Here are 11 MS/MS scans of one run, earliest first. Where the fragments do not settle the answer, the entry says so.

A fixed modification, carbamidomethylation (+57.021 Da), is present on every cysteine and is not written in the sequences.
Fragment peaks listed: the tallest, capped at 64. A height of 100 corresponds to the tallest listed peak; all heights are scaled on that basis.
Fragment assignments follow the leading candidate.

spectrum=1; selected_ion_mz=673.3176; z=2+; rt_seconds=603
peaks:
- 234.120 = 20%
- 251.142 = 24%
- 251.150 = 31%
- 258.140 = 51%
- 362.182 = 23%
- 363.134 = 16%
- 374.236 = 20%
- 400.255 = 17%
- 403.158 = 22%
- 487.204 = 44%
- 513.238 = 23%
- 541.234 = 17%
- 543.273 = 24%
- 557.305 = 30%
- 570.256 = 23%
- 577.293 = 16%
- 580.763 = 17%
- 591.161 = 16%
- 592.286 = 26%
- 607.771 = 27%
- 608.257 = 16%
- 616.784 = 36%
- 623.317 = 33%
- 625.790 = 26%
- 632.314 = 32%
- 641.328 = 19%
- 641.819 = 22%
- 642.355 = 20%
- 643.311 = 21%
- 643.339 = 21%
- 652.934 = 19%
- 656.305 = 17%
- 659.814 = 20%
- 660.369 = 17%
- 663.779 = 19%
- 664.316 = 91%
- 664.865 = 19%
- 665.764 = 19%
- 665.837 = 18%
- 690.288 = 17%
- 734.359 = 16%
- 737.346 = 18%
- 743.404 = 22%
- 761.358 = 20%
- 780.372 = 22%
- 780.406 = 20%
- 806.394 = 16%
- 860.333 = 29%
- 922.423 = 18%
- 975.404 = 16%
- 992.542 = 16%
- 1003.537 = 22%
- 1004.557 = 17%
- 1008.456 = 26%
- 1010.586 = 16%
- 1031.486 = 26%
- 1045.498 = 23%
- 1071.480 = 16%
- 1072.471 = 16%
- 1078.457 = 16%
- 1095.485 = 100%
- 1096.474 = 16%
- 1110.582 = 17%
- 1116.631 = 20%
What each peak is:
ion	m/z
b2	251.150
y2-NH3	258.140
y3	374.236
y11-H2O++	607.771
y11-NH3++	608.257
y11++	616.784
y6-NH3	642.355
p-H2O++	664.316
y7	806.394
y9	1008.456
y10-CH4SO	1031.486
b10	1071.480
y10-NH3	1078.457
y10	1095.485
Possible peptides: {"LHSSDM[Oxidation]N[Deamidated]GLVQK": "90%"}
PTMs: oxidation on M6 and deamidation on N7 | Elemental formula: C55H92N16O21S | Calculated monoisotopic mass: 1344.6344 Da | Share of listed intensity explained: 32% | Backbone bonds with an ion: 6 of 11 | From protein: Laminin subunit alpha-4 (LAMA4, Q16363) | Precursor neutral mass: 1344.621 Da

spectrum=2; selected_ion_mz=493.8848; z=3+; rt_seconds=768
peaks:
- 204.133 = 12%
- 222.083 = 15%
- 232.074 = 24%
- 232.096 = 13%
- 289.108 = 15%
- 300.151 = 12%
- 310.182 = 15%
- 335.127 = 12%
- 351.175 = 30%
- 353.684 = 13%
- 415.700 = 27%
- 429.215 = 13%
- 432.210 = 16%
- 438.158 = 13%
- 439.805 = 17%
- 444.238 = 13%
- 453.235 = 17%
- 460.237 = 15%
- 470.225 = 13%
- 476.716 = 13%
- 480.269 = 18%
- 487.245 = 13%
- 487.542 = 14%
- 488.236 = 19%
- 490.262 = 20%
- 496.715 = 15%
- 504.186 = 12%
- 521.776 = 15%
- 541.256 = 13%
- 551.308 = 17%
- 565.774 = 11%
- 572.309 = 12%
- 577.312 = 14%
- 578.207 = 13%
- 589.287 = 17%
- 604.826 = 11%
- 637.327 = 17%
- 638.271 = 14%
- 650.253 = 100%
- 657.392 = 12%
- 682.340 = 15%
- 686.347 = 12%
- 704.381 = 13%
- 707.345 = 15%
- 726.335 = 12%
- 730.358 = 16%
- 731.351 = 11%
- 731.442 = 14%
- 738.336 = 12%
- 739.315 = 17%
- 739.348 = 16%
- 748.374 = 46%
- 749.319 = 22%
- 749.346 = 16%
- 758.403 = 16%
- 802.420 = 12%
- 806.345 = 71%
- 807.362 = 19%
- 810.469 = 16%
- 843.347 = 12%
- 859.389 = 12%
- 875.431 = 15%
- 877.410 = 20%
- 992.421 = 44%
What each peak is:
ion	m/z
b4	351.175
b8++	415.700
a5	460.237
b5-H2O	470.225
b5	488.236
y8++	496.715
y4-NH3	504.186
y5	650.253
y6	749.319
y7	806.345
y8	992.421
Possible peptides: {"HAAAHWGVEDACR": "75%"}
Precursor neutral mass: 1478.633 Da

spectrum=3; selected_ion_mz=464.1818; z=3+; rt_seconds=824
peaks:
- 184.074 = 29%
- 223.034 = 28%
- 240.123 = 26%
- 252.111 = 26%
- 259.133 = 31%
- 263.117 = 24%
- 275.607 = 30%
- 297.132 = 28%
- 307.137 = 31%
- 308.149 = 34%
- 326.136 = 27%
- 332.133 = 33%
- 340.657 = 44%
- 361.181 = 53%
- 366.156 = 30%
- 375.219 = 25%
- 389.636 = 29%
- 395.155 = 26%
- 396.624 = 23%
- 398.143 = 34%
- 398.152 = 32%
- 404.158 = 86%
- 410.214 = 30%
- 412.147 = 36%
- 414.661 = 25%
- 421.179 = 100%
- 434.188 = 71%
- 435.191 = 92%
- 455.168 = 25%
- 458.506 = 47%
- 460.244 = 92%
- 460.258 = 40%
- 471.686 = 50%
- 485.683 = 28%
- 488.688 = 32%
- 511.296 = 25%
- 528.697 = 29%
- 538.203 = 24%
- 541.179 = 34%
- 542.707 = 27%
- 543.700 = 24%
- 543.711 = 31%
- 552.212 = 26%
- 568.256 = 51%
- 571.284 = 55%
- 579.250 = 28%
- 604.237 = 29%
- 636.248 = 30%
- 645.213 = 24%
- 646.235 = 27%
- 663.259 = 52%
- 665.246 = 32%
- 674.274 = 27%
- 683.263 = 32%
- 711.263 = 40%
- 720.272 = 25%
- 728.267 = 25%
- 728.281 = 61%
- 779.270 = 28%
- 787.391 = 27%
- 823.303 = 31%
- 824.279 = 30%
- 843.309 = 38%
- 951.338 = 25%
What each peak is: -
Possible peptides: no confident match
Precursor neutral mass: 1389.524 Da

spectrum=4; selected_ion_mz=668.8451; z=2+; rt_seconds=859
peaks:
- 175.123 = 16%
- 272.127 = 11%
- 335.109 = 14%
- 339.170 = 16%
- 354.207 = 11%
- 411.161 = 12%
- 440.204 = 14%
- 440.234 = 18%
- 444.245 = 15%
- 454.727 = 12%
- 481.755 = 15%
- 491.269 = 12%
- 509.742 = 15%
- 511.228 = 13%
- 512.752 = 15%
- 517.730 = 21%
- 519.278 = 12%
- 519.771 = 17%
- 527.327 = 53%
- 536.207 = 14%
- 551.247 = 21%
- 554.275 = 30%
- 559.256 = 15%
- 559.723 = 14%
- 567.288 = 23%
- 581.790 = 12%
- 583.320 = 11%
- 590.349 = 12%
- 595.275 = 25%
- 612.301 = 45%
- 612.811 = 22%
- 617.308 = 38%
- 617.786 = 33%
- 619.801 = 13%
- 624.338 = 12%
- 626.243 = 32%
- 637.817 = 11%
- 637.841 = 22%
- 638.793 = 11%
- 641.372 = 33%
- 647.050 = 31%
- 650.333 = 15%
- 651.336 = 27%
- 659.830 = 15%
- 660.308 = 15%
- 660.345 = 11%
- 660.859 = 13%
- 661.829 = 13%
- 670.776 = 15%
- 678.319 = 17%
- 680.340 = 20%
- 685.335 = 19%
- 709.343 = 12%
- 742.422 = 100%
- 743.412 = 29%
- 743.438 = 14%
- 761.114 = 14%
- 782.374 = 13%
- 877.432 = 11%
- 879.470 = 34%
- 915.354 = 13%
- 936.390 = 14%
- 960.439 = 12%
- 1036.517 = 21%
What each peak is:
ion	m/z
b4-H2O	339.170
int(DGTH)	411.161
b5-H2O	440.204
y8++	440.234
y9-H2O++	481.755
y10++	519.278
y5	527.327
a6	567.288
b12++	581.790
b6	595.275
y12++	612.301
y6-NH3	624.338
y6	641.372
p-H2O++	659.830
p-NH3++	660.345
b7-H2O	678.319
y7	742.422
y8	879.470
b10-H2O	960.439
Possible peptides: {"IADGTHTNPAALR": "99%"}
PTMs: none | Elemental formula: C56H93N19O19 | Calculated monoisotopic mass: 1335.6895 Da | Share of listed intensity explained: 38% | Backbone bonds with an ion: 7 of 12 | From protein: N-acetylglucosamine-6-phosphate deacetylase (AMDHD2, Q9Y303) | Precursor neutral mass: 1335.676 Da | Cleavage: one end was not made by the enzyme

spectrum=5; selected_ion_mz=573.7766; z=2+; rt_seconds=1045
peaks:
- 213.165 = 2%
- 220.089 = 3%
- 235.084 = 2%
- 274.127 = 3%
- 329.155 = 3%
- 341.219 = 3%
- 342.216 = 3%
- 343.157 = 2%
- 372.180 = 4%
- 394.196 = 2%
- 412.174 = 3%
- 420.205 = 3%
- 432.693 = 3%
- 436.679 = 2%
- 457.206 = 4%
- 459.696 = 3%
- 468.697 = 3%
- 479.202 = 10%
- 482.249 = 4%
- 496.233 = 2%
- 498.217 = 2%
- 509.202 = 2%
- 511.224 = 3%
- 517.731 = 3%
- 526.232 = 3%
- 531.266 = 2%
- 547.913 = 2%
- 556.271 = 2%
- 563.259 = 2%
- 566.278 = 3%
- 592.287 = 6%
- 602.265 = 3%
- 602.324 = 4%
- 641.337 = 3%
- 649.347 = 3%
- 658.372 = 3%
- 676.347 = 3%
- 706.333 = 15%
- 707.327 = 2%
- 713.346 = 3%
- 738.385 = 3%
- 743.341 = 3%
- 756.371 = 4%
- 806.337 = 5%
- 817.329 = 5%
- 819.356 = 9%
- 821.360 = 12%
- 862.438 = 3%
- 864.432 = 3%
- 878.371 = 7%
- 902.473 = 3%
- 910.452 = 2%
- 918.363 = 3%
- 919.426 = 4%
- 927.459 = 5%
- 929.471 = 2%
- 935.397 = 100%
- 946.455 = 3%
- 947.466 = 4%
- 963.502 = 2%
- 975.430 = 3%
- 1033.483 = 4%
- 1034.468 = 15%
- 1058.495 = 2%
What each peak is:
ion	m/z
y2	220.089
b3	341.219
b7-NH3++	420.205
b5	641.337
y7	806.337
b8-NH3	910.452
y8	919.426
b8	927.459
y9	1033.483
Possible peptides: {"INIYHNTASN": "65%"}
Precursor neutral mass: 1145.539 Da

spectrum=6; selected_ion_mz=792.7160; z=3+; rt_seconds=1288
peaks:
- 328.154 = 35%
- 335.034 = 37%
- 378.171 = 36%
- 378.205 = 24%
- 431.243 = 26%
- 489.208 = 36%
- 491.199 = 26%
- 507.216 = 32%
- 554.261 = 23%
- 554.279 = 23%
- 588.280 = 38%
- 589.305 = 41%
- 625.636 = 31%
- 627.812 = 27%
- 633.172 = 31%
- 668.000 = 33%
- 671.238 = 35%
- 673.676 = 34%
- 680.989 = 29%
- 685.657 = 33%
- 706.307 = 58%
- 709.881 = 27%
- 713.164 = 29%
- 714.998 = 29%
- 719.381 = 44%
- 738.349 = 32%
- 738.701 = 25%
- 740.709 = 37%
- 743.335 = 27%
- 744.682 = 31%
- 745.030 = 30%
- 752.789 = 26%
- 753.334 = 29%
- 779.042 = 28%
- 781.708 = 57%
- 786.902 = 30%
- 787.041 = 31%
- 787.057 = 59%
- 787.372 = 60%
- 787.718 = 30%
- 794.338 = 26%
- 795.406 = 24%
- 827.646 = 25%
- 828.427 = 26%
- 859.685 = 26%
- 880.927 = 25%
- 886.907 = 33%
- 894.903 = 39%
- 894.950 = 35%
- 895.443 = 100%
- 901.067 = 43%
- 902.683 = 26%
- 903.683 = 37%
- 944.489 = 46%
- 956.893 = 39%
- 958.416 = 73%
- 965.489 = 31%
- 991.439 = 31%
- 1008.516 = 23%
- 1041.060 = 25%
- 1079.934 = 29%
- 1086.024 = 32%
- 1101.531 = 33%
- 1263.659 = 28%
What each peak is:
ion	m/z
y3	431.243
b4	489.208
b5	588.280
y5	589.305
y14++	786.902
p-NH3+++	787.041
p-NH3+++ M+1	787.372
y16++	894.950
y17++	944.489
y18++	1008.516
Possible peptides: {"[Delta:H(2)C(2)]-YGNQVSEHTLGTVHTHSAHFK": "40%"}
Precursor neutral mass: 2375.126 Da

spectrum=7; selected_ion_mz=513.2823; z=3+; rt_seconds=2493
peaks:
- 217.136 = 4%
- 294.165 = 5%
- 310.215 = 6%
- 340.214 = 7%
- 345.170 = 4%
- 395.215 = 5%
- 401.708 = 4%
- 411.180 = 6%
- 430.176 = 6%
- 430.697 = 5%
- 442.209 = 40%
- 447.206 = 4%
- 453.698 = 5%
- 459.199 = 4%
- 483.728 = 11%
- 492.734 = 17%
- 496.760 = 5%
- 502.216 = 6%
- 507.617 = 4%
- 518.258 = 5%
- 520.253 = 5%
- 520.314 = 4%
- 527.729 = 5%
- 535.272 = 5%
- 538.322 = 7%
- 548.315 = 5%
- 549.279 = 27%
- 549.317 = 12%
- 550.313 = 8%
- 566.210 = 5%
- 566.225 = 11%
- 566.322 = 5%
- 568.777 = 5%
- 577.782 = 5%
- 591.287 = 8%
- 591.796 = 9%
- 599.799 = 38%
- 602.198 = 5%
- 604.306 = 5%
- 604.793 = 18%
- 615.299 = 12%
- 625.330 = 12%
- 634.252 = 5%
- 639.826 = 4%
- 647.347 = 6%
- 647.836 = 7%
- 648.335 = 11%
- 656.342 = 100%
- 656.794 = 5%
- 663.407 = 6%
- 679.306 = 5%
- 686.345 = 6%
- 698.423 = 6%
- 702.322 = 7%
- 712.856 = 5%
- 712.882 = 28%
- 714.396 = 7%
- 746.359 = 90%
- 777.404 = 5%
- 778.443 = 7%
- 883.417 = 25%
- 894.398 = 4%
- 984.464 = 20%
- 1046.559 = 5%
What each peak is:
ion	m/z
y6++	345.170
y8++	442.209
y9-H2O++	483.728
y9++	492.734
p-NH3+++	507.617
y10++	549.279
y11-NH3++	591.287
y11++	599.799
y12-H2O++	647.347
y12-NH3++	647.836
y12++	656.342
y13++	712.882
y7	746.359
y8	883.417
y9	984.464
Possible peptides: {"LILTLTHGT[Dehydrated]AVCTR": "70%", "LILTLTHGTAVCT[Dehydrated]R": "15%"}
From protein: Fatty acid-binding protein, heart (FABP3, P05413) | Precursor neutral mass: 1536.825 Da

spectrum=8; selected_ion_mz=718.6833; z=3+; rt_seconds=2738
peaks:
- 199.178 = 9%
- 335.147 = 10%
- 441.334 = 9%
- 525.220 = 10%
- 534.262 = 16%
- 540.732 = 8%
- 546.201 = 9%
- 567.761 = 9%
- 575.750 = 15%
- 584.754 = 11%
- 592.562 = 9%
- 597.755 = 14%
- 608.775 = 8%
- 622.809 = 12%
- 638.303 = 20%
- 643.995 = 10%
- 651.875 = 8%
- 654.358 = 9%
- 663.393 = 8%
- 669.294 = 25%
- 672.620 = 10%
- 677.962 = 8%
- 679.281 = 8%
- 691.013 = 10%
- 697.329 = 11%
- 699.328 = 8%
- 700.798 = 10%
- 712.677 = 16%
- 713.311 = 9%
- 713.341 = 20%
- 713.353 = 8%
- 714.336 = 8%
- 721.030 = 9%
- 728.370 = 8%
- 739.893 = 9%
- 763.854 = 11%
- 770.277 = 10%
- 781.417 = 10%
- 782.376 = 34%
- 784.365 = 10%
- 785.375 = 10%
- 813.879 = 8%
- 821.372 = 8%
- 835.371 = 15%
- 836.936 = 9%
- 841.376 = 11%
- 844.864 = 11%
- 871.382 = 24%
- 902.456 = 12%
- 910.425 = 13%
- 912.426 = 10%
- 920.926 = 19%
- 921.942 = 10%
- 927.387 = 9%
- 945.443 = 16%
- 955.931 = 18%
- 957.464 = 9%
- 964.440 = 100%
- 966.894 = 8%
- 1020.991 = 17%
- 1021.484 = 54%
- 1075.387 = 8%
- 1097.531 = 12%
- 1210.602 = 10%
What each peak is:
ion	m/z
a2	199.178
y6++	335.147
y6	669.294
p-H2O+++	712.677
y7	782.376
y14++	813.879
y15++	871.382
y16++	920.926
y8	945.443
y17-NH3++	955.931
y17++	964.440
y18++	1020.991
Possible peptides: {"LISVDTEHSNIYLQN[Ammonia-loss]GPDR": "25%", "LISVDTEHSNIYLQ[Ammonia-loss]NGPDR": "15%"}
Precursor neutral mass: 2153.028 Da

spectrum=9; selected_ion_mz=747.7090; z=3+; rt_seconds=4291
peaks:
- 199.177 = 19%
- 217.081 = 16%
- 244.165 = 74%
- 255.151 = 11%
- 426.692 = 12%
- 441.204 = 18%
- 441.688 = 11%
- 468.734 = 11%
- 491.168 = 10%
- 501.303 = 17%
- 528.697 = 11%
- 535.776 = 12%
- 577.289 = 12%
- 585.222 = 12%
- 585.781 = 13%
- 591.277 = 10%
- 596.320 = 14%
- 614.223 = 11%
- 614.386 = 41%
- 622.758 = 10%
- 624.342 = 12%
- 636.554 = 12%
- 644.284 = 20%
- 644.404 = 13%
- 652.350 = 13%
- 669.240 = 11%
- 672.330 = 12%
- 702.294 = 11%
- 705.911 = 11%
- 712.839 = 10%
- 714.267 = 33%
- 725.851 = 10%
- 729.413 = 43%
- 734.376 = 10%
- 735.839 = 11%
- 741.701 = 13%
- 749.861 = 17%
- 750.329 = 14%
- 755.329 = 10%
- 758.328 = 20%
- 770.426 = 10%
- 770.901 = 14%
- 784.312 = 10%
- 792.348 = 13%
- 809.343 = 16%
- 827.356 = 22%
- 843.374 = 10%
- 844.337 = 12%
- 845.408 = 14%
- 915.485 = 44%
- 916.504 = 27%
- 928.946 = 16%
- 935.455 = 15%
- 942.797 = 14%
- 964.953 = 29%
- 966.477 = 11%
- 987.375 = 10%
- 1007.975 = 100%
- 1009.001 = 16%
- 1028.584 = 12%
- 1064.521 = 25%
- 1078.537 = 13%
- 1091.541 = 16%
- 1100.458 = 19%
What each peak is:
ion	m/z
a2	199.177
y2	244.165
y5	501.303
y6	614.386
y7	729.413
p-H2O+++	741.701
y8	915.485
y16++	928.946
y18++	1007.975
y9	1028.584
y19++	1064.521
Possible peptides: {"LLSASDDHTICLWDISAVPK": "90%"}
PTMs: only the fixed ones | Elemental formula: C99H157N25O32S | Calculated monoisotopic mass: 2240.1147 Da | Share of listed intensity explained: 35% | Backbone bonds with an ion: 9 of 19 | From protein: Histone-binding protein RBBP4 (RBBP4, Q09028) | Precursor neutral mass: 2240.105 Da | Cleavage: one end was not made by the enzyme

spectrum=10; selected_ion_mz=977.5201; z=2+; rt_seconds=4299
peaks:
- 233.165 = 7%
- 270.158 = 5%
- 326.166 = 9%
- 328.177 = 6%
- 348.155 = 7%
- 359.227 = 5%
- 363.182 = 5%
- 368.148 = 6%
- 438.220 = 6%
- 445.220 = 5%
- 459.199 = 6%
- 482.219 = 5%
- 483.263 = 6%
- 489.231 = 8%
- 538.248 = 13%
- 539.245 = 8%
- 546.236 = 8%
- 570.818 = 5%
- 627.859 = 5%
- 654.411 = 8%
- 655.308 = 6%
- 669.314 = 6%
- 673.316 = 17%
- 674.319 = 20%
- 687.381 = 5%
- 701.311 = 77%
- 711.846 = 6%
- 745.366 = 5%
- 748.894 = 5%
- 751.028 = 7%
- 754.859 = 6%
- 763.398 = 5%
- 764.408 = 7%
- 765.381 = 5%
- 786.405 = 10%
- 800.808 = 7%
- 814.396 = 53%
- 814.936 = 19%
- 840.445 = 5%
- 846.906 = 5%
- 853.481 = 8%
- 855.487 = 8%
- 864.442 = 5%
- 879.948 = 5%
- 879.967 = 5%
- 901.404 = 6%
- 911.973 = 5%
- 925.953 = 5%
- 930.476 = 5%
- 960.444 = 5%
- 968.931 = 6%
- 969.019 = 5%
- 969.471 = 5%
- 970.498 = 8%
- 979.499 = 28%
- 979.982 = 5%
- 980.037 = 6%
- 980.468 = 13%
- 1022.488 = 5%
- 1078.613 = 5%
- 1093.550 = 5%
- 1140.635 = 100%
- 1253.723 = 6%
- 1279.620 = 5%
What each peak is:
ion	m/z
b3	326.166
int(PDYI)	489.231
b5	538.248
y10++	570.818
int(PSQQDI)	669.314
a6	673.316
b6	701.311
a7	786.405
b7	814.396
y14++	814.936
b9-H2O	980.468
y10	1140.635
y11	1253.723
Possible peptides: {"[Delta:H(2)C(2)]-LGEPDYIPSQQDILLAR": "40%"}
Precursor neutral mass: 1953.026 Da

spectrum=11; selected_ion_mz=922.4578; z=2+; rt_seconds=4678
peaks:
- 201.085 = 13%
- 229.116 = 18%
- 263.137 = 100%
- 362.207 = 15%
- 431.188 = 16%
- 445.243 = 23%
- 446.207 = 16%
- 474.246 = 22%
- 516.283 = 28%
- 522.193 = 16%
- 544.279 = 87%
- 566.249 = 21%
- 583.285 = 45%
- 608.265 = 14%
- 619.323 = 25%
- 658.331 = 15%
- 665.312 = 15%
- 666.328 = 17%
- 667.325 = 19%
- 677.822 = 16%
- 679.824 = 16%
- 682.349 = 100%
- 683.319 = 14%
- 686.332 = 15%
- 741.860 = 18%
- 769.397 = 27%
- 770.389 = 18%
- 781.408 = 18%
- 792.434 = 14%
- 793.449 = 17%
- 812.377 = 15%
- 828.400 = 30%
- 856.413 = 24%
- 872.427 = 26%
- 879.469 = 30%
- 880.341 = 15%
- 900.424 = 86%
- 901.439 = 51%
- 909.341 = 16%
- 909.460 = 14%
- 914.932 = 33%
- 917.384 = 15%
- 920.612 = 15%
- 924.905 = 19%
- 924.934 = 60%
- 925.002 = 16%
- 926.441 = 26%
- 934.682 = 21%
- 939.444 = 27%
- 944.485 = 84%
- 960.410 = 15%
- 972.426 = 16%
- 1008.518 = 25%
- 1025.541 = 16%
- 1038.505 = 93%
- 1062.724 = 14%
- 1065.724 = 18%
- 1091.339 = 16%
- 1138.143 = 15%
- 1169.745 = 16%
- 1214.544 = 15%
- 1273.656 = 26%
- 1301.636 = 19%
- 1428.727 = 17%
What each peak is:
ion	m/z
y2	263.137
y3	362.207
a5	516.283
b5	544.279
int(PTQQQ)	583.285
int(PTQQQV)	682.349
b8	769.397
b9	900.424
y8	944.485
Possible peptides: {"VMELAPAGMPTQQQVPF": "85%"}
PTMs: none | Elemental formula: C82H130N20O24S2 | Calculated monoisotopic mass: 1842.9008 Da | Share of listed intensity explained: 33% | Backbone bonds with an ion: 5 of 16 | From protein: eEF1A lysine and N-terminal methyltransferase (METTL13, Q8N6R0) | Precursor neutral mass: 1842.901 Da | Cleavage: one end was not made by the enzyme

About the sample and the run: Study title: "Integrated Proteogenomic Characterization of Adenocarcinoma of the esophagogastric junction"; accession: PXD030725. In terms of species, the sample is from Homo sapiens. Sample conditions: material: esophagogastric junction tissue. Digestion protease: trypsin. Spectra from autoflex.